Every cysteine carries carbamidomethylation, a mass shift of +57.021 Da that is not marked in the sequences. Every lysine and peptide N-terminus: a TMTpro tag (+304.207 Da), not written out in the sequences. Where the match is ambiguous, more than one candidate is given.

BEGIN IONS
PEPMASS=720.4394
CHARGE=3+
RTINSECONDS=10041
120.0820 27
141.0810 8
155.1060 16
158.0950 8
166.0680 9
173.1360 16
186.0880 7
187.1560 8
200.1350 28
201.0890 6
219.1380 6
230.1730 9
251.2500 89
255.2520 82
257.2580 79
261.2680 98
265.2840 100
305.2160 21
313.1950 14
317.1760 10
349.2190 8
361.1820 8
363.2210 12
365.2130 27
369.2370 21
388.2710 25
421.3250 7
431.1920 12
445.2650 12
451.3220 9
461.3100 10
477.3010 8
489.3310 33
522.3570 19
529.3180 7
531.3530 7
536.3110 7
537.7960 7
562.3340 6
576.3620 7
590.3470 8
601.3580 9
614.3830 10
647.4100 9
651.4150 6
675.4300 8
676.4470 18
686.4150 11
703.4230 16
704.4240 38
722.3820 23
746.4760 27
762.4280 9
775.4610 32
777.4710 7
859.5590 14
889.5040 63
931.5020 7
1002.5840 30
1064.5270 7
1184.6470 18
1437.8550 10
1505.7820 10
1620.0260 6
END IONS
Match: LASQANIAQVLAE[Dehydrated]LK
Match probability: 85%
Competing matches: none found
Molecular formula: C85[13C]14H169N21[15N]4O27 | Calculated mass: 2158.2971 Da | Precursor error: -0.3 ppm | Backbone bonds with an ion: 10 of 14 | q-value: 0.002 | Precursor neutral mass: 2158.296 Da | Order taken from the database: L1-A2, A8-V10, E13-L14
Peak identities: 889.5040: b6, 704.4240: b4, 489.3310: b2, 775.4610: b5, 1002.5840: b7, 746.4760: y4, 305.2160: intact tag, 1184.6470: b9-NH3, 859.5590: y5, 686.4150: b4-H2O, 1437.8550: y11-H2O, 451.3220: y1, 675.4300: y3, 576.3620: b3

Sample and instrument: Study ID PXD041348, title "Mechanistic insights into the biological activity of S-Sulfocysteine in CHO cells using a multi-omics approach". The sample derives from Cricetulus griseus. The sample: run type: fraction series; strain: CHO-K1 GS; material: cells; extract: tryptic peptides, high pH reversed-phase fraction; fraction: fraction 4. The protein sample was treated with trypsin for digestion. Analysis was carried out on timsTOF Pro.